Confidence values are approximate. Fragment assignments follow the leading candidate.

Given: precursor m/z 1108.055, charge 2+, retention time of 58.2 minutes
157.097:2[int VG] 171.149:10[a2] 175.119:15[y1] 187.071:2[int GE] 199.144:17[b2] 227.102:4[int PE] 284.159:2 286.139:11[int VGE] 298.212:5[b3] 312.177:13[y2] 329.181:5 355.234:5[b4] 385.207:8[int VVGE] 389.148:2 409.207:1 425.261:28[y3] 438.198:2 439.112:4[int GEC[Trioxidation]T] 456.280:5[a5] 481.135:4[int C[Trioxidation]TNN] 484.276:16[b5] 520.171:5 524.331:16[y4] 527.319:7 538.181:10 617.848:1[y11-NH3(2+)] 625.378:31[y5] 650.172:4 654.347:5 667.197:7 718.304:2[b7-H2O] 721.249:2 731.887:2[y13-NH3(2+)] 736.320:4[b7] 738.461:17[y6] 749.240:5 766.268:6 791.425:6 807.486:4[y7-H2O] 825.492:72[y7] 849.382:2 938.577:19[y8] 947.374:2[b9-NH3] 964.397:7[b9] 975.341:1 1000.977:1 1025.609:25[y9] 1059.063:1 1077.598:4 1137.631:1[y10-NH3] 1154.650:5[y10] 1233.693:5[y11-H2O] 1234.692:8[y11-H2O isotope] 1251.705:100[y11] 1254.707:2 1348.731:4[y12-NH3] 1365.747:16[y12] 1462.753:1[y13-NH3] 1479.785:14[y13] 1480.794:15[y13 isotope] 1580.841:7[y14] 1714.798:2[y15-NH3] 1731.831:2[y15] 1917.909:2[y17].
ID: VVVGEC[Trioxidation]TNNPESISLTVLHR (confidence 90%)
Modifications: trioxidation on C6
Chemical formula: C92H155N27O34S
Calculated monoisotopic mass: 2214.0950 Da
Share of listed intensity explained: 87%
Protein match: Lipid-binding serum glycoprotein N-terminal domain-containing protein (LOC102170799, A0A452FIU2)
Protein positions: 163-182
Protein's organism: Capra hircus
Precursor neutral mass: 2214.095 Da

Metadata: Sampled organism(s): Capra hircus. Experimental condition: material: rumen fluid. Proteolysis was carried out with trypsin. Which instrument? Q Exactive HF.